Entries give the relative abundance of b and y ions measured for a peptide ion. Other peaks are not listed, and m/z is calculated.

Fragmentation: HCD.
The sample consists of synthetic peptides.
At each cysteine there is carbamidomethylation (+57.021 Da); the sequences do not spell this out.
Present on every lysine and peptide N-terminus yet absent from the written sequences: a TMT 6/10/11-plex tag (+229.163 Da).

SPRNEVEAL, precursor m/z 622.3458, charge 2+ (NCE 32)
- 132.102: 110 [y1]
- 203.139: 160 [y2]
- 317.202: 150 [b1]
- 332.182: 20 [y3]
- 342.703: 60 [b4 2+]
- 407.224: 360 [b5 2+]
- 456.759: 150 [b6 2+]
- 521.280: 999 [b7 2+]
- 556.799: 639 [b8 2+]
- 570.356: 40 [b3]
- 813.442: 30 [b5]
- 912.510: 50 [b6]
- 927.489: 140 [y8]
- 1041.553: 80 [b7]
- 1112.590: 20 [b8]

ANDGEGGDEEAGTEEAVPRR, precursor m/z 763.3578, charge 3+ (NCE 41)
- 175.119: 869 [y1]
- 214.640: 220 [y3 2+]
- 264.174: 60 [y4 2+]
- 299.693: 230 [y5 2+]
- 301.207: 230 [b1]
- 331.220: 20 [y2]
- 364.214: 180 [y6 2+]
- 415.250: 240 [b2]
- 428.273: 350 [y3]
- 428.735: 60 [y7 2+]
- 479.259: 80 [y8 2+]
- 507.770: 140 [y9 2+]
- 527.341: 70 [y4]
- 530.277: 959 [b3]
- 543.289: 350 [y10 2+]
- 587.299: 450 [b4]
- 598.378: 180 [y5]
- 607.810: 140 [y11 2+]
- 672.331: 400 [y12 2+]
- 716.341: 749 [b5]
- 727.421: 130 [y6]
- 729.845: 30 [y13 2+]
- 758.355: 30 [y14 2+]
- 773.363: 260 [b6]
- 786.866: 160 [y15 2+]
- 830.384: 280 [b7]
- 851.387: 10 [y16 2+]
- 856.464: 80 [y7]
- 879.898: 340 [y17 2+]
- 945.411: 999 [b8]
- 957.511: 50 [y8]
- 994.433: 40 [y19 2+]
- 1014.533: 140 [y9]
- 1057.477: 90 [b19 2+]
- 1074.454: 370 [b9]
- 1085.570: 90 [y10]
- 1203.496: 200 [b10]
- 1214.612: 20 [y11]
- 1274.533: 80 [b11]
- 1331.555: 50 [b12]
- 1343.655: 20 [y12]
- 1561.645: 10 [b14]

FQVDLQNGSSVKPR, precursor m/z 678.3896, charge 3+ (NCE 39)
- 175.119: 140 [y1]
- 272.172: 230 [y2]
- 315.218: 40 [y3 2+]
- 364.753: 20 [y4 2+]
- 377.239: 240 [b1]
- 408.269: 40 [y5 2+]
- 451.785: 40 [y6 2+]
- 480.295: 130 [y7 2+]
- 505.297: 400 [b2]
- 537.317: 100 [y8 2+]
- 601.346: 100 [y9 2+]
- 604.366: 170 [b3]
- 629.430: 60 [y3]
- 657.888: 460 [y10 2+]
- 715.402: 50 [y11 2+]
- 719.393: 999 [b4]
- 728.498: 40 [y4]
- 764.936: 60 [y12 2+]
- 815.530: 90 [y5]
- 828.965: 100 [y13 2+]
- 832.477: 230 [b5]
- 930.025: 100 [b13 2+]
- 959.584: 180 [y7]
- 1073.626: 230 [y8]
- 1314.769: 40 [y10]
- 1429.796: 60 [y11]
- 1528.865: 20 [y12]

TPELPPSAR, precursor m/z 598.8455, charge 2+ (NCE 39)
- 175.119: 470 [y1]
- 246.156: 60 [y2]
- 331.218: 999 [b1]
- 333.188: 20 [y3]
- 430.241: 80 [y4]
- 433.740: 20 [y8 2+]
- 527.294: 539 [y5]
- 557.313: 619 [b3]
- 640.378: 400 [y6]
- 670.397: 629 [b4]
- 767.450: 30 [b5]
- 769.420: 60 [y7]
- 866.473: 949 [y8]
- 951.535: 30 [b7]

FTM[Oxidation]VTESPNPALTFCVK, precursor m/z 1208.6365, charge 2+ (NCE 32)
- 376.276: 999 [y1]
- 377.239: 440 [b1]
- 475.344: 260 [y2]
- 478.286: 330 [b2]
- 625.322: 380 [b3]
- 635.375: 629 [y3]
- 724.390: 380 [b4]
- 782.443: 609 [y4]
- 825.438: 250 [b5]
- 883.491: 819 [y5]
- 954.480: 519 [b6]
- 996.575: 350 [y6]
- 1041.512: 639 [b7]
- 1164.665: 849 [y8]
- 1252.608: 300 [b9]
- 1375.760: 689 [y10]
- 1420.698: 110 [b11]
- 1462.793: 370 [y11]
- 1591.835: 120 [y12]